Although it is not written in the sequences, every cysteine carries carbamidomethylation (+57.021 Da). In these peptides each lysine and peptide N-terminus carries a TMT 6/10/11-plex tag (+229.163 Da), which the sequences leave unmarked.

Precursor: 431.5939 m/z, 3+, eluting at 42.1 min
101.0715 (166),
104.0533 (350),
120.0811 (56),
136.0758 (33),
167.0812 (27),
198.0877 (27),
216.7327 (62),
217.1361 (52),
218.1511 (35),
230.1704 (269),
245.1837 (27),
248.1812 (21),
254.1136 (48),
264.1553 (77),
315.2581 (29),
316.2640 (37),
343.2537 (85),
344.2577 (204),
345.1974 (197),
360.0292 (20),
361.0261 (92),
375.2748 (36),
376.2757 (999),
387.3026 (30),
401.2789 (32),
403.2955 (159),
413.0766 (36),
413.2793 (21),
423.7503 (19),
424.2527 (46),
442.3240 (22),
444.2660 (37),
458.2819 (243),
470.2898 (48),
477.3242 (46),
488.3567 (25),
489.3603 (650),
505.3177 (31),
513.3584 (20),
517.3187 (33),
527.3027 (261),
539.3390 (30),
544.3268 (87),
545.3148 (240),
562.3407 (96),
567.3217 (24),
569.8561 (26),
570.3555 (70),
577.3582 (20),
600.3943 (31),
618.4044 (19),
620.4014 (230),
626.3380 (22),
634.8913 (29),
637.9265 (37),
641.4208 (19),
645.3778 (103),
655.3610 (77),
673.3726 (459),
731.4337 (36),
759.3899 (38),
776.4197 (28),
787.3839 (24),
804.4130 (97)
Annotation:
376.2757 → y1 +K
489.3603 → y2 +L
245.1837 → y2++
620.4014 → y3 +M
345.1974 → b1 +D
458.2819 → b2 +L
545.3148 → b3 +S
673.3726 → b4 +Q
804.4130 → b5 +M
731.4337 → y4-NH3
527.3027 → b3-H2O
655.3610 → b4-H2O
787.3839 → b5-NH3
517.3187 → a3
645.3778 → a4
776.4197 → a5
101.0715 → Q immonium
104.0533 → M immonium
230.1704 → whole tag
Rank 1: DLSQMLK
Assignment confidence: leaning, 70%
Competing matches: DLSQMIK [doubtful, 25%]
The sequence fits with Ile and with Leu.

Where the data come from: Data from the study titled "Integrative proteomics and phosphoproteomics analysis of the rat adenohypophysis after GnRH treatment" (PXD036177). Source organism: Rattus norvegicus. Recorded for this sample: material: adenohypophysis; multiplexed conditions: negative control and GnRH (gonadorelin) treated. Digestion protease: trypsin. Spectra were recorded on Q Exactive HF using HCD fragmentation.